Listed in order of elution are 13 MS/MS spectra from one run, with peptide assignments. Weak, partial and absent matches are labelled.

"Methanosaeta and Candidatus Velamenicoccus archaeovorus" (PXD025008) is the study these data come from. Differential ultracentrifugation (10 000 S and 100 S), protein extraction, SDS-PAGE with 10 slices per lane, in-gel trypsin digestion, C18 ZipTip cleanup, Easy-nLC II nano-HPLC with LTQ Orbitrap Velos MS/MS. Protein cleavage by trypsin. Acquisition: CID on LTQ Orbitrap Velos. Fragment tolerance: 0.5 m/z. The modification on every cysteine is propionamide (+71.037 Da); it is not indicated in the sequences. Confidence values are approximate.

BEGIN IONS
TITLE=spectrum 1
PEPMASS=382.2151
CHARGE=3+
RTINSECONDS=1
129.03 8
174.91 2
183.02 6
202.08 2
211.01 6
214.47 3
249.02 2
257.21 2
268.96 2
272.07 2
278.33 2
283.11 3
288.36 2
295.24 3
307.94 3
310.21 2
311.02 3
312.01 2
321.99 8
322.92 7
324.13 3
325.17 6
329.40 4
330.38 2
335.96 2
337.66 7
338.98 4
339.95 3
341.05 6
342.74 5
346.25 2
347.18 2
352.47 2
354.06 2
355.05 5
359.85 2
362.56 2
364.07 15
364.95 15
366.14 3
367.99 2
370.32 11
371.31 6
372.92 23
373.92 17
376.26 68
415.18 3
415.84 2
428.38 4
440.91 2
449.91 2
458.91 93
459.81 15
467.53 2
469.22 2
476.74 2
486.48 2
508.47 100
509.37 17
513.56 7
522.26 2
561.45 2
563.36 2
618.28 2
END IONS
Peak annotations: no assignments
Candidates: not identified

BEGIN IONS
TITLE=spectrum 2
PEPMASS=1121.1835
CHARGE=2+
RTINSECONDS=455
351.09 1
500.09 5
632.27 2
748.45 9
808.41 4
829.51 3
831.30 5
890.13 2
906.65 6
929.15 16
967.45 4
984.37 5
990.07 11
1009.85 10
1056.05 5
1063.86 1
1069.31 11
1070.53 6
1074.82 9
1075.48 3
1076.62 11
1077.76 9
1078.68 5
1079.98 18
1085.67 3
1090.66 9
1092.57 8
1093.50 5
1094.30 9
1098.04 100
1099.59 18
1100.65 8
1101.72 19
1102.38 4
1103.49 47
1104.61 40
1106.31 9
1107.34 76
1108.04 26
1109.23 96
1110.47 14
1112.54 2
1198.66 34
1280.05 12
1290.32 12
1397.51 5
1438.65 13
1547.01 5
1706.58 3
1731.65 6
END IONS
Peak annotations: no assignments
Candidates: no peptide assigned

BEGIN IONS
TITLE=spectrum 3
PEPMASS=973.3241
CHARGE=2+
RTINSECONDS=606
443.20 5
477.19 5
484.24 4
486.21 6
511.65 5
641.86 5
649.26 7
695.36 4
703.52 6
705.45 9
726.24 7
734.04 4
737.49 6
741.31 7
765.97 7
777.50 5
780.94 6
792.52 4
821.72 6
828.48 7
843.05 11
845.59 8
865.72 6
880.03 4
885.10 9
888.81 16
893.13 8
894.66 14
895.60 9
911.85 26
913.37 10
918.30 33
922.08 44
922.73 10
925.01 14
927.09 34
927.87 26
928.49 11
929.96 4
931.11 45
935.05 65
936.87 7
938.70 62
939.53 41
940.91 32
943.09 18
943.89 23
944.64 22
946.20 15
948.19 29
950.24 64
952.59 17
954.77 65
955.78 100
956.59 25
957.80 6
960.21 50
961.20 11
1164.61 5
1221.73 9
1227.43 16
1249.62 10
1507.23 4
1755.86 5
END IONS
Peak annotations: no assignments
Candidates: no reliable match

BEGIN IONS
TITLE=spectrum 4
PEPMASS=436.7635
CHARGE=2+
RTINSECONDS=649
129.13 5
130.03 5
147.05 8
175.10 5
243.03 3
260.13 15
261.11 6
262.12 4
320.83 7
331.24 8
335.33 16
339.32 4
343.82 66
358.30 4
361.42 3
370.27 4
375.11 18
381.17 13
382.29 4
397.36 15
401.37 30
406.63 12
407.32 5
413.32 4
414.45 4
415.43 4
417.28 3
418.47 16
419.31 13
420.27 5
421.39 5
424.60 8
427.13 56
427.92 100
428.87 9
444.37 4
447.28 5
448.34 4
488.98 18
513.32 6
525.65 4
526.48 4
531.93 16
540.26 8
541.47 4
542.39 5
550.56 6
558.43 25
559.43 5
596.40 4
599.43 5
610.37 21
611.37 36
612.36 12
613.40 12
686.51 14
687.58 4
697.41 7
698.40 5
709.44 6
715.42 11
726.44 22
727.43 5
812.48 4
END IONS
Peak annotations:
m/z 147.05: y(1)
m/z 260.13: y(2)
m/z 331.24: y(3)
m/z 444.37: y(4)
m/z 558.43: y(5)
m/z 686.51: y(6)
m/z 343.82: y(6)++
m/z 401.37: y(7)++
m/z 542.39: b(5)
m/z 613.40: b(6)
m/z 726.44: b(7)
m/z 129.13: y(1)-H2O
m/z 596.40: b(6)-NH3
m/z 709.44: b(7)-NH3
m/z 427.92: prec-H2O++
m/z 559.43: y(5) 13C
m/z 687.58: y(6) 13C
m/z 727.43: b(7) 13C
Candidates: {"ADKNLAIK": "98%"}
Molecular formula: C38H69N11O12 | Mass error: -0.3 ppm | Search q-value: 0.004

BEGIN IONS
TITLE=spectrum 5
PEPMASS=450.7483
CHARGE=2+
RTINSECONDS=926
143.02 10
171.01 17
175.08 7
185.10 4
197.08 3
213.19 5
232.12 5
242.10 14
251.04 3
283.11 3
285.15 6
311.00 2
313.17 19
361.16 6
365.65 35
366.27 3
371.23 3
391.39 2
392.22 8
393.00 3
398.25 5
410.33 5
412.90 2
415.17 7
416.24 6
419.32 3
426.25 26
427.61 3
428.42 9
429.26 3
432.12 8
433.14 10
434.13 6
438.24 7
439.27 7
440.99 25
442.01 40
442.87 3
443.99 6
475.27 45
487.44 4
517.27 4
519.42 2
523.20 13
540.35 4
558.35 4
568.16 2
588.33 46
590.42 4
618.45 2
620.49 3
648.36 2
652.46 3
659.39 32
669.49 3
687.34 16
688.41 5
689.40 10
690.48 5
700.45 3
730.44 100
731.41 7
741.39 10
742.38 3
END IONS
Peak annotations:
m/z 175.08: y(1)
m/z 232.12: y(2)
m/z 659.39: y(7)
m/z 730.44: y(8)
m/z 365.65: y(8)++
m/z 171.01: b(2)
m/z 242.10: b(3)
m/z 313.17: y(3)-H2O
m/z 143.02: a(2)
m/z 442.01: prec-H2O++
m/z 731.41: y(8) 13C
Candidates: {"LGAEAAGVGR": "35%", "other": "65%"}

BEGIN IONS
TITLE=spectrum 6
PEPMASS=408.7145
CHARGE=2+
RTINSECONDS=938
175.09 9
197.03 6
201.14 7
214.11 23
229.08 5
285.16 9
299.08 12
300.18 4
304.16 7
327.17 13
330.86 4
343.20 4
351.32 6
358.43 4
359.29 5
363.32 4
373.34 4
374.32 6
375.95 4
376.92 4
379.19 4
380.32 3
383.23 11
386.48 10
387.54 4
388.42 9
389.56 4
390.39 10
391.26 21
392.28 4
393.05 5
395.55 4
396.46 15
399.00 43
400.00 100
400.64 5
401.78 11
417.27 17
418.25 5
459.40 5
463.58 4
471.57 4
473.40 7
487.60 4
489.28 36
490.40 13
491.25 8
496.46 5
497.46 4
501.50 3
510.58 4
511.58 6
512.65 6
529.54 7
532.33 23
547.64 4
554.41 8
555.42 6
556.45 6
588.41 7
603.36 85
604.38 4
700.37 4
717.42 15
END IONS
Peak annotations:
m/z 175.09: y(1)
m/z 304.16: y(2)
m/z 417.27: y(3)
m/z 532.33: y(4)
m/z 603.36: y(5)
m/z 717.42: y(6)
m/z 214.11: b(2)
m/z 285.16: b(3)
m/z 700.37: y(6)-NH3
m/z 197.03: b(2)-NH3
m/z 383.23: b(4)-NH3
m/z 400.00: prec-H2O++
m/z 418.25: y(3) 13C
m/z 604.38: y(5) 13C
Candidates: {"VNADLER": "95%"}
Molecular formula: C33H57N11O13 | Mass error: +0.9 ppm | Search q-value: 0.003

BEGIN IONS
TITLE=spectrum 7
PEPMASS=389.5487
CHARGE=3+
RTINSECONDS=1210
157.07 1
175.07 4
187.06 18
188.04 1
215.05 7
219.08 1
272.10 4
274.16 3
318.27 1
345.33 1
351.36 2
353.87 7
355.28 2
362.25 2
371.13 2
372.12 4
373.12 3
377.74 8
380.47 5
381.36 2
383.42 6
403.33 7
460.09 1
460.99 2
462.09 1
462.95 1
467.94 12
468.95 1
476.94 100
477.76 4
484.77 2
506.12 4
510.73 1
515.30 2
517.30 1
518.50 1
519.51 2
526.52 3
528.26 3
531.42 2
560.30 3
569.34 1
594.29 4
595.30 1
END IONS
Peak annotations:
m/z 353.87: y(6)++
m/z 403.33: y(7)++
m/z 476.94: y(8)++
m/z 526.52: y(9)++
m/z 215.05: b(2)
m/z 467.94: y(8)-H2O++
m/z 187.06: a(2)
Candidates: {"DVFVHHTAIK": "90%"}
Molecular formula: C54H83N15O14 | Mass error: -0.1 ppm | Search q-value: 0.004

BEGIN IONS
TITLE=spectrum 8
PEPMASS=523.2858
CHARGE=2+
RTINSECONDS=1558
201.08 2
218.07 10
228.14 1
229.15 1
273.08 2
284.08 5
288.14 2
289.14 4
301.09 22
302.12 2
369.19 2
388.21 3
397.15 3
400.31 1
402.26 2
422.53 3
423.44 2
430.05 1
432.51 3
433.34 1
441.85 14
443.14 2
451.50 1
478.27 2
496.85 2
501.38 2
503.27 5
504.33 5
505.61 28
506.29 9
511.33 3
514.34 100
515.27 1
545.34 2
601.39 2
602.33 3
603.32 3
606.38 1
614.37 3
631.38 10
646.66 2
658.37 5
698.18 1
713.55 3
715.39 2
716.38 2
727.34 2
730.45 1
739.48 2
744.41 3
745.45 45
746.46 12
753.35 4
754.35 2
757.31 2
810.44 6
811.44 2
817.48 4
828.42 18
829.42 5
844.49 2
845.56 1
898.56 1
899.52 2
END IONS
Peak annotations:
m/z 218.07: y(2)
m/z 545.34: y(5)
m/z 658.37: y(6)
m/z 745.45: y(7)
m/z 441.85: y(8)++
m/z 301.09: b(2)
m/z 388.21: b(3)
m/z 614.37: b(5)
m/z 828.42: b(7)
m/z 201.08: y(2)-NH3
m/z 727.34: y(7)-H2O
m/z 810.44: b(7)-H2O
m/z 514.34: prec-H2O++
m/z 746.46: y(7) 13C
m/z 811.44: b(7)-H2O 13C
m/z 829.42: b(7) 13C
Candidates: {"YHSLLVDAK": "98%"}
Molecular formula: C48H76N12O14 | Mass error: -3.2 ppm | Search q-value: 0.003

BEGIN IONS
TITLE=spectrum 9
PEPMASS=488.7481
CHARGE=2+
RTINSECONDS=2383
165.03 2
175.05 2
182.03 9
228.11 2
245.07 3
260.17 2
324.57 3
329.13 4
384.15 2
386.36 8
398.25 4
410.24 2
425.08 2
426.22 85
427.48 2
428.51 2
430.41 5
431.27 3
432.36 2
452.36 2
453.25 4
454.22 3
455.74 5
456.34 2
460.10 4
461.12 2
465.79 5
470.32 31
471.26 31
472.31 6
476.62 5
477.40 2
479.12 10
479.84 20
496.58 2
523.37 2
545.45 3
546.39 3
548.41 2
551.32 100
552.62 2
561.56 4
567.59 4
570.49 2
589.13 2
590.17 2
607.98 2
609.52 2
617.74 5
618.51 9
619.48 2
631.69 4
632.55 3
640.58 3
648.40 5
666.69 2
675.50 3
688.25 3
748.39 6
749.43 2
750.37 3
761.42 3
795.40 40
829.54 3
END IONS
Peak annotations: no assignments
Candidates: unidentified

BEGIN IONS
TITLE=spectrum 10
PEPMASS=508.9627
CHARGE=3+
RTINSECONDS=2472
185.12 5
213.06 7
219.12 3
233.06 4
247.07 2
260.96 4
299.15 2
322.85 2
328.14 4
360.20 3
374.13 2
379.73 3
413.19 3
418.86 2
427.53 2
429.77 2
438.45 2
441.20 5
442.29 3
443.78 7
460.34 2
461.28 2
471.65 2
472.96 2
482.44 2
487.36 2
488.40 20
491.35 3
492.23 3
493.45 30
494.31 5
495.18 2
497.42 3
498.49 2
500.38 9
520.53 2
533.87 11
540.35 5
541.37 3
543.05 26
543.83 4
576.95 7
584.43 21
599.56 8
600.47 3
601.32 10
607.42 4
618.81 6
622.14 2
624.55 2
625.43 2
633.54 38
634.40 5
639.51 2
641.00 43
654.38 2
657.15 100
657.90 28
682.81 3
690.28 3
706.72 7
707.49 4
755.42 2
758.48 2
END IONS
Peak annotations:
m/z 379.73: y(7)++
m/z 443.78: y(8)++
m/z 493.45: y(9)++
m/z 543.05: y(10)++
m/z 599.56: y(11)++
m/z 657.15: y(12)++
m/z 213.06: b(2)
m/z 328.14: b(3)
m/z 441.20: b(4)
m/z 540.35: b(5)
m/z 185.12: a(2)
Candidates: {"LVDLVVKPNSGLDR": "98%"}
Molecular formula: C67H117N19O21 | Mass error: -0.6 ppm | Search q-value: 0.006

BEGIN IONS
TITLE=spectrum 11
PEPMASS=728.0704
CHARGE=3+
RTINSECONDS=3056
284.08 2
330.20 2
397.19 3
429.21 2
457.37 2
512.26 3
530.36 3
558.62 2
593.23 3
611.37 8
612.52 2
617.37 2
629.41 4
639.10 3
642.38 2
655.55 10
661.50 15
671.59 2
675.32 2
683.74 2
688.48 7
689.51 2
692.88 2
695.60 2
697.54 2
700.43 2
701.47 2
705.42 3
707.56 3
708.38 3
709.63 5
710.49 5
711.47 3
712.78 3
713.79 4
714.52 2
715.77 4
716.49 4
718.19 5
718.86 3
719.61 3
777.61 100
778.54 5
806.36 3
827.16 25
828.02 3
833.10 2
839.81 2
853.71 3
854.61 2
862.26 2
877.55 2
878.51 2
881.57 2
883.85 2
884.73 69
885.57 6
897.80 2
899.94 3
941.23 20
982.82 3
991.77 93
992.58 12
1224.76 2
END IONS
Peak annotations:
m/z 661.50: y(6)
m/z 777.61: y(14)++
m/z 827.16: y(15)++
m/z 884.73: y(16)++
m/z 941.23: y(17)++
m/z 991.77: y(18)++
m/z 530.36: b(5)
m/z 629.41: b(6)
m/z 655.55: y(18)-H2O+++
m/z 397.19: b(4)-H2O
m/z 512.26: b(5)-H2O
m/z 611.37: b(6)-H2O
m/z 612.52: b(6)-H2O 13C
Candidates: {"TVTLDVPPQDIITKDNVSVK": "90%"}
Molecular formula: C96H164N24O33 | Mass error: +0.0 ppm | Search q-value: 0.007

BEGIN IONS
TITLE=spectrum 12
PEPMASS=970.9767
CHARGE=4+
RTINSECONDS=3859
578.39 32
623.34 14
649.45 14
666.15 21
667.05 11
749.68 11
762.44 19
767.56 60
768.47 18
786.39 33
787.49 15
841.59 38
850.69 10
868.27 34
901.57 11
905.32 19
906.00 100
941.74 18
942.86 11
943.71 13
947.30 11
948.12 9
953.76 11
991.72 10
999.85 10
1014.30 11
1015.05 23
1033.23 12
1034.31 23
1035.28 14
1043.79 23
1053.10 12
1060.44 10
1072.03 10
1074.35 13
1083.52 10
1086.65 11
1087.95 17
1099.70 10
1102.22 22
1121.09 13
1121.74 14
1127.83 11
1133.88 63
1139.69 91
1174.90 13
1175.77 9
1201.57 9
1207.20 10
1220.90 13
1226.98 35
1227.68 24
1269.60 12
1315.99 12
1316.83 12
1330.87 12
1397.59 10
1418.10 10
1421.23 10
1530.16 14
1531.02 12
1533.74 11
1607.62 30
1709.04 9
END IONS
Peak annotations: no assignments
Candidates: no reliable match

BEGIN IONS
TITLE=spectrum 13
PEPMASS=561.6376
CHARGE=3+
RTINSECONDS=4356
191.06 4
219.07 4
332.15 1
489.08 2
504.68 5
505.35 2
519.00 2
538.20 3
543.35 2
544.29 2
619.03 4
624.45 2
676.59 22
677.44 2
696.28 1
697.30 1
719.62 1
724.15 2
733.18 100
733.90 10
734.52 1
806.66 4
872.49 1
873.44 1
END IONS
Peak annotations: no assignments
Candidates: no reliable match